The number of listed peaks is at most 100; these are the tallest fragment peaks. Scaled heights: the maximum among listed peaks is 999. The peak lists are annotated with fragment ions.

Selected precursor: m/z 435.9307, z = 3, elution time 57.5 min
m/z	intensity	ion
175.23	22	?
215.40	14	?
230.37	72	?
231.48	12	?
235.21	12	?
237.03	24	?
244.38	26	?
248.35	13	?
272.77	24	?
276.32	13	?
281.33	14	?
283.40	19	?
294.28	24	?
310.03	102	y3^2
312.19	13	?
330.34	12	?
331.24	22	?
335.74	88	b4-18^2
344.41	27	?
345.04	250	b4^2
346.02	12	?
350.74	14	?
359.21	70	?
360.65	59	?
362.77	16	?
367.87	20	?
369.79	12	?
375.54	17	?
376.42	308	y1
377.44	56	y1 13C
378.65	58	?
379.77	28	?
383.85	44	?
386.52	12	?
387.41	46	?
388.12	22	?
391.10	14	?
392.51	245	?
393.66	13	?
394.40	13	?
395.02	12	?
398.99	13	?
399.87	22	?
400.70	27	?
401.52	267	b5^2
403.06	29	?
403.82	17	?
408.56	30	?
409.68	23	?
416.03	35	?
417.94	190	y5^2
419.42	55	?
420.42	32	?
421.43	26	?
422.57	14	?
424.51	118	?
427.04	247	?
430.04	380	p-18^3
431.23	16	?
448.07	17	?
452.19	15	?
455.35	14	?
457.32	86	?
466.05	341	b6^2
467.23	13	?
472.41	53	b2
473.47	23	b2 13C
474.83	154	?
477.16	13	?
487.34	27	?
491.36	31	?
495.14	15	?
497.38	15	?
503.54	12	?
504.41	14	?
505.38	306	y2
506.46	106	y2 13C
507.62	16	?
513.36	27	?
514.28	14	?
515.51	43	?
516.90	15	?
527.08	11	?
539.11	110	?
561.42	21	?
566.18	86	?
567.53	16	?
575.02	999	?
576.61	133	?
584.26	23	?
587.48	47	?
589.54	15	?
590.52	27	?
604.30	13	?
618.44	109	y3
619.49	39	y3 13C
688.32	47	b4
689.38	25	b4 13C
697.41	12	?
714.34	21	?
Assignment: NK(+229.16)DTLEK(+229.16)
Confidence: 85%
Lower-ranked matches: none
Explained intensity: 41%; Bonds covered: 4 of 6; From protein: Collectin-12 (Colec12, Q8K4Q8); Residues: 132-138; Organism: Mus musculus

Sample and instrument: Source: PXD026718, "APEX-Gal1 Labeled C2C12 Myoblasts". Organism: Mus musculus. Sample details: strain: C2C12; material: myoblast cells; treatment: APEX-galectin-1 proximity labeling; extract: streptavidin enrichment of biotinylated proteins. Peptides were generated by digestion with trypsin. Spectra were recorded on Orbitrap Fusion using CID fragmentation. MS2 resolution: low (0.5 m/z tolerance).